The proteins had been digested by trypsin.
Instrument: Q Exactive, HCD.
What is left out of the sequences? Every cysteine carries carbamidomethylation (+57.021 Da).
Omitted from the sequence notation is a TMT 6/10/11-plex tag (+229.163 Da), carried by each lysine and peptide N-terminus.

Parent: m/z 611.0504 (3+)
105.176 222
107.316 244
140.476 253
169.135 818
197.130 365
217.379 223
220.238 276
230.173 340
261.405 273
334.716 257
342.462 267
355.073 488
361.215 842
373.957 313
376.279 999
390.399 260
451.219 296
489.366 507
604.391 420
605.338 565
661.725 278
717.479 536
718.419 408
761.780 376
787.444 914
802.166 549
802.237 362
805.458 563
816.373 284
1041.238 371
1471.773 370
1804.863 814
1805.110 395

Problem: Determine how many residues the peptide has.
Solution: It contains 12 residues.

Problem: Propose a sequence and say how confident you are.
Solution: {"MPFISIPVLDIK": "almost certain"}

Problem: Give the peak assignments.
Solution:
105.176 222 unassigned
107.316 244 unassigned
140.476 253 unassigned
169.135 818 unassigned
197.130 365 unassigned
217.379 223 unassigned
220.238 276 unassigned
230.173 340 tag ion
261.405 273 unassigned
334.716 257 unassigned
342.462 267 unassigned
355.073 488 unassigned
361.215 842 b1
373.957 313 unassigned
376.279 999 y1
390.399 260 unassigned
451.219 296 unassigned
489.366 507 y2
604.391 420 y3
605.338 565 b3
661.725 278 unassigned
717.479 536 y4
718.419 408 b4
761.780 376 unassigned
787.444 914 b5-H2O
802.166 549 unassigned
802.237 362 unassigned
805.458 563 b5
816.373 284 unassigned
1041.238 371 unassigned
1471.773 370 unassigned
1804.863 814 unassigned
1805.110 395 unassigned

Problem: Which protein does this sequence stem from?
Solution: Reversion-inducing cysteine-rich protein with Kazal motifs (Reck, Q9Z0J1, Mus musculus), residues 392 to 403.

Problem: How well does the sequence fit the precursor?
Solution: m/z (calc) = 611.0438; error = +10.9 ppm.

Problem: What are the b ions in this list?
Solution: b1, b3, b4 and b5.

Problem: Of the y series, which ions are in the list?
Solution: y1, y2, y3 and y4.